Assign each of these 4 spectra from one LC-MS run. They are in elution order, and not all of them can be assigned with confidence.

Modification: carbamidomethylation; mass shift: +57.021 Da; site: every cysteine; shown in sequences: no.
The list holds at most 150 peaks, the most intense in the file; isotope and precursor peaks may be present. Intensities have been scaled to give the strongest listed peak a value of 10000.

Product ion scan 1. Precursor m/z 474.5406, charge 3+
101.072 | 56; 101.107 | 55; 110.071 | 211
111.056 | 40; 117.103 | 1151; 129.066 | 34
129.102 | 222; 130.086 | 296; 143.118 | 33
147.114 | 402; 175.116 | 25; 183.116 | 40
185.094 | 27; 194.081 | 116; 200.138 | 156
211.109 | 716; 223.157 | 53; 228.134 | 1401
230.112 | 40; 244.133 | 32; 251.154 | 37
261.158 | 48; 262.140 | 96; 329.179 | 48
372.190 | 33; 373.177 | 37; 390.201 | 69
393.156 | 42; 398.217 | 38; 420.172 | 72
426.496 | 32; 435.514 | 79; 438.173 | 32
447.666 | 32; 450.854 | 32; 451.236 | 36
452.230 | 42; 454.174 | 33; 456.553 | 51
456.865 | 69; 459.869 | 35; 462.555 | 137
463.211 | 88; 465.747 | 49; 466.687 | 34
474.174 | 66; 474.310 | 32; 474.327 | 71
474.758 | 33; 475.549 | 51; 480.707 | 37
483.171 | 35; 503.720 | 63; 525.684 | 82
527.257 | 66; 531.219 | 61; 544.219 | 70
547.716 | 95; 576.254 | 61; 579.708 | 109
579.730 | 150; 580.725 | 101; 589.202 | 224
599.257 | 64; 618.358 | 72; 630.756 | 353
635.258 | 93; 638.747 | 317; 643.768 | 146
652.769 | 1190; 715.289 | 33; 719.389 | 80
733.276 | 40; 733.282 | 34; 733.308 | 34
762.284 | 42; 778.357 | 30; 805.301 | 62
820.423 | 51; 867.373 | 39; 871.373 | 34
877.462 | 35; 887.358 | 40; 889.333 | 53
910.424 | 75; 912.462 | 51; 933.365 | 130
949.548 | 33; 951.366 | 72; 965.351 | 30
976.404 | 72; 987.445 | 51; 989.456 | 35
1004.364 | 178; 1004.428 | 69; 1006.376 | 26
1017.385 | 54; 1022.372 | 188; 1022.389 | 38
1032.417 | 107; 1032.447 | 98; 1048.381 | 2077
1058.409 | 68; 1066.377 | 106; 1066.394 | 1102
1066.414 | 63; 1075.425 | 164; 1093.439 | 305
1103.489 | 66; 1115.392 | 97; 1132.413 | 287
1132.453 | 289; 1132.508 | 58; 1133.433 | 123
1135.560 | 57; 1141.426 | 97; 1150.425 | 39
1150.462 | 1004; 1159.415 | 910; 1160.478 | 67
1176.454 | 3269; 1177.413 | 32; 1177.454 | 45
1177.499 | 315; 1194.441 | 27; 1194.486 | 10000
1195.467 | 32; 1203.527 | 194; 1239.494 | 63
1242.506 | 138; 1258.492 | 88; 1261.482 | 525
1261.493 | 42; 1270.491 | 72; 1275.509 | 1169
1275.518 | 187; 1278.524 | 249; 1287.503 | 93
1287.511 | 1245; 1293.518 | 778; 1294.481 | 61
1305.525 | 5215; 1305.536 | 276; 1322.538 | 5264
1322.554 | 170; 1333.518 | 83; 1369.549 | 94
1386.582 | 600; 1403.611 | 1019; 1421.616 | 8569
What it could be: unknown
Precursor neutral mass: 1420.600 Da

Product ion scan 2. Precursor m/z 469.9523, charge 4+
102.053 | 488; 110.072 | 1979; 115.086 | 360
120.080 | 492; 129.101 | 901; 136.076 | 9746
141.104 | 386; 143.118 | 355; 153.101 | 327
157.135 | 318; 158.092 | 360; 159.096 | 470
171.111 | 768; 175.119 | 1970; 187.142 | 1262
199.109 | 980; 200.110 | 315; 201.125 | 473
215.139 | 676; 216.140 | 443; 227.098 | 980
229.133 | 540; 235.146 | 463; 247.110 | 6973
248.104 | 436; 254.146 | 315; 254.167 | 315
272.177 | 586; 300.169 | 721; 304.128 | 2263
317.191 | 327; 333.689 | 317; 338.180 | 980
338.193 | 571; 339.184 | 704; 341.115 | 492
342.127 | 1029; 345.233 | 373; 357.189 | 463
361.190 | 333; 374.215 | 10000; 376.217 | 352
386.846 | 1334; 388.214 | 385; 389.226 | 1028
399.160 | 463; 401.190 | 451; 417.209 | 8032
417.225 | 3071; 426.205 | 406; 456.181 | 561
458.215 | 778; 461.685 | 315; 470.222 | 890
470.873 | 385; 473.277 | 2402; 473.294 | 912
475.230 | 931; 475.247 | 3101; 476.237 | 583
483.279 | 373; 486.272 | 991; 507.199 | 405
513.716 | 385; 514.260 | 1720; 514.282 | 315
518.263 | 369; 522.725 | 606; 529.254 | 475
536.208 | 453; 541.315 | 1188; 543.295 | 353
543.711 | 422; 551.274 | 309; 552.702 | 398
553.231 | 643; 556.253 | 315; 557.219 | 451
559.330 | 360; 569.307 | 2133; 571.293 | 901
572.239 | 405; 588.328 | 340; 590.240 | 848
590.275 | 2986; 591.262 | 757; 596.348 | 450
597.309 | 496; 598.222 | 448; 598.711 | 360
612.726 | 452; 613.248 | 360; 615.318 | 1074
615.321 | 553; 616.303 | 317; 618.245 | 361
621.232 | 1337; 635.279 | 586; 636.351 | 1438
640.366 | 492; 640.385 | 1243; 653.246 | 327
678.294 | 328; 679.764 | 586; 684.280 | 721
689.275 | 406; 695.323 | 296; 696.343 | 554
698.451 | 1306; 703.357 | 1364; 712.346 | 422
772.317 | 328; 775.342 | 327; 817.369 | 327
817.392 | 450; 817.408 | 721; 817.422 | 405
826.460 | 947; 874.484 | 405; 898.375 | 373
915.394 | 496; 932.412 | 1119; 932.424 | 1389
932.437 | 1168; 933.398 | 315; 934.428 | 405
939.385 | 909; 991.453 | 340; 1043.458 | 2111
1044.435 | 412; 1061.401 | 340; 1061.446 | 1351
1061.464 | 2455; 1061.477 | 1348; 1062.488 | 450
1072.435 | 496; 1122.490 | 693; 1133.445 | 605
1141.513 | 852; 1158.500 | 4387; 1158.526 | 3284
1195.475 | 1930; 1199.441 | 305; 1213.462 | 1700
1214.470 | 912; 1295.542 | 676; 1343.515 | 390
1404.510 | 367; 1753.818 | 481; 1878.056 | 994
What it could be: {"EYILNDTGCHYVGAAR with a potassium ion in place of a proton (+37.956 Da) (unlocalised)": "toss-up, 40%", "something unlisted": "toss-up, 60%"}
Precursor neutral mass: 1875.780 Da
Peak identities:
- 175.12: y1 +R
- 317.19: y3 +AA
- 374.22: y4 +G
- 473.28: y5 +V
- 636.35: y6 +Y
- 679.76: y12 2+
- 621.23: b10 2+
- 1404.51: b11 +Y
- 158.09: y1-NH3
- 229.13: y2-NH3
- 300.17: y3-NH3
- 357.19: y4-NH3
- 615.32: b5-H2O
- 616.30: b5-NH3
- 612.73: b10-NH3 2+
- 102.05: a1
- 110.07: immonium H
- 136.08: immonium Y

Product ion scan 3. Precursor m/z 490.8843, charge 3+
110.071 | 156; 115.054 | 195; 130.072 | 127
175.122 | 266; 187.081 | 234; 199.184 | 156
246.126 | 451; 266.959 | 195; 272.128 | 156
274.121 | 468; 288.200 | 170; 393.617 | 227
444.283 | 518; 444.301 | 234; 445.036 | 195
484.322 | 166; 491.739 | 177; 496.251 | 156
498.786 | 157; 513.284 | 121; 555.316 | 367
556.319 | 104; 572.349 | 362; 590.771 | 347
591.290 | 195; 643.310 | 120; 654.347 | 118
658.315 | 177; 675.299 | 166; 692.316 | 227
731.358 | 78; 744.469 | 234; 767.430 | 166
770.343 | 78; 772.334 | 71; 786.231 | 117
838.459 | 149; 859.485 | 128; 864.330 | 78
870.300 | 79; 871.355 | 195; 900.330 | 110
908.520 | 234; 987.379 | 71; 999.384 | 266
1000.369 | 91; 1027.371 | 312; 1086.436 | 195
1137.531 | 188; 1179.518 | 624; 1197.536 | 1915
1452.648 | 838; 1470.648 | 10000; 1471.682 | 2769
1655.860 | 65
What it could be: {"SWSEEELQGVLR + a calcium ion in place of two protons (+37.947 Da) (site open)": "very likely, 90%"}
Protein: Dipeptidase 3 (DPEP3, G2HFK4)
Residues: 412-423
Precursor neutral mass: 1469.631 Da
Peak identities:
- 175.12: y1 +R
- 288.20: y2 +L
- 444.30: y4 +GV
- 572.35: y5 +Q
- 1197.54: y10
- 692.32: y11 2+ +W
- 274.12: b2 +SW
- 786.23: b6
- 1027.37: b8 +LQ
- 555.32: y5-NH3
- 1179.52: y10-H2O
- 590.77: y10-NH3 2+
- 246.13: a2
- 1470.65: parent
- 556.32: y5-NH3 isotope

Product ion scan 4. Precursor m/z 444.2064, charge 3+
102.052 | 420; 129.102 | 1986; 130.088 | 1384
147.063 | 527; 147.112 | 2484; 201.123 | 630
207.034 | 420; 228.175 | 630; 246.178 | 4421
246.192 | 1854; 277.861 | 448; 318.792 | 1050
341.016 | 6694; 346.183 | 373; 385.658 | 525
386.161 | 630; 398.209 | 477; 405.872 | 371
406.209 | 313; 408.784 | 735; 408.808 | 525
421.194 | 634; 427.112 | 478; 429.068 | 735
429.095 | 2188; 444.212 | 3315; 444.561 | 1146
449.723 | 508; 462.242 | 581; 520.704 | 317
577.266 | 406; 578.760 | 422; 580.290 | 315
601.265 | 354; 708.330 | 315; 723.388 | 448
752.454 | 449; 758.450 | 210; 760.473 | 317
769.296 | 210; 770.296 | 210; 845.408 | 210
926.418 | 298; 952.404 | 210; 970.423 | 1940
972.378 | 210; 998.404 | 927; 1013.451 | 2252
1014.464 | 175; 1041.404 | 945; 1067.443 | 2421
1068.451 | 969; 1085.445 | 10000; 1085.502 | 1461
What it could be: unknown
Precursor neutral mass: 1329.597 Da

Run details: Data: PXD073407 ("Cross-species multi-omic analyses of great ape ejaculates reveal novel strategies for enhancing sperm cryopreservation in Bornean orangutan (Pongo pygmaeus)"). Species listed for the study: Pan troglodytes and Pongo pygmaeus. The sample: material: seminal plasma. Peptides were produced with trypsin as the protease. Instrument of acquisition: Orbitrap Fusion.